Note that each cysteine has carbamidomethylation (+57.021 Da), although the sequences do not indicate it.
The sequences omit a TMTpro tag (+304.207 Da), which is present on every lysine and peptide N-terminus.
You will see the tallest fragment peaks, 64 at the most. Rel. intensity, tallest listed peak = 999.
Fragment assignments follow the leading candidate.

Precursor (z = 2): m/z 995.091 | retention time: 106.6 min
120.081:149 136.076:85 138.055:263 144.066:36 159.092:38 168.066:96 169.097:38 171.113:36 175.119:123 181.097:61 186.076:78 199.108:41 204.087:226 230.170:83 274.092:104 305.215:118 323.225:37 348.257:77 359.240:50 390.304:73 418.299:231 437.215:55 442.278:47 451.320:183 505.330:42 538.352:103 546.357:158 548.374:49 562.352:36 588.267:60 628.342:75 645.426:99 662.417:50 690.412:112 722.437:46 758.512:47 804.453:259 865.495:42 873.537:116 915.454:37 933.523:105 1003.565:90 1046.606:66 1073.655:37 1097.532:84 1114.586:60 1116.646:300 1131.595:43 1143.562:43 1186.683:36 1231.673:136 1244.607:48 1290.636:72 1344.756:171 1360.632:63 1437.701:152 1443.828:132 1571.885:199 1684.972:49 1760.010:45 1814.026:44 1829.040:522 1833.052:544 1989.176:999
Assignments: y1 +R = 175.119 | y3 +AI = 359.240 | y9 = 1003.565 | y10 +I = 1116.646 | y11 +D = 1231.673 | y12 +I = 1344.756 | y13 +V = 1443.828 | y14 +Q = 1571.885 | b1 +I = 418.299 | b2 +Q = 546.357 | b3 +V = 645.426 | b4 +I = 758.512 | b5 +D = 873.537 | b7 +IS = 1073.655 | b8-H2O = 1186.683 | a1 = 390.304 | precursor = 1989.176 | tag ion = 305.215
Peptide candidates: {"IQVIDISMILAEAIR": "99%"}
Modified residues: only the fixed ones | Formula: C83[13C]7H158N20[15N]2O25S | Calculated mass: 1988.1665 Da | Explained intensity: 40% | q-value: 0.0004 | Neutral mass: 1988.167 Da

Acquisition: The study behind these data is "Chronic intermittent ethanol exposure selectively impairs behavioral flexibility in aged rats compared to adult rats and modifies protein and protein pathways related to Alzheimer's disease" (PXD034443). Source organism: Rattus norvegicus. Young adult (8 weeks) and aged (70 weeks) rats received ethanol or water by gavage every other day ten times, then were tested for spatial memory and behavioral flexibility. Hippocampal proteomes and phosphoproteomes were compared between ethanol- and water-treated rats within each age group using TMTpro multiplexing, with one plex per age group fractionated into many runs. Recorded for this sample: material: hippocampus; time: young adult (8 weeks old at start); tmt mix: ethanol gavage and water gavage rats; fraction: 20. The sample was digested using trypsin. Instrument of acquisition: Q Exactive HF.